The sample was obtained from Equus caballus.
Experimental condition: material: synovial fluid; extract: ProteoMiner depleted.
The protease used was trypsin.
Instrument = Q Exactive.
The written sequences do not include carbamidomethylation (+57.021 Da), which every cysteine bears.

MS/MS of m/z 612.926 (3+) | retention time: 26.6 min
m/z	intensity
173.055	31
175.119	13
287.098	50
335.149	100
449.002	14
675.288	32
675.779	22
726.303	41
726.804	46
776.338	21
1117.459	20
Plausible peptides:
1. DGNVTCERETPGADCR (prob. 0.99)
Modifications: only the fixed ones
Elemental formula: C69H113N25O30S2
Share of listed intensity explained: 91%
Cleavages seen: 8 of 15
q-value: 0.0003
Taxon: Equus caballus
Precursor neutral mass: 1835.756 Da
Fragment assignments: 173.055 b2; 175.119 y1; 287.098 b3; 335.149 y2; 675.288 y6; 675.779 y11++; 726.303 y12++; 726.804 y12++ 13C; 776.338 y7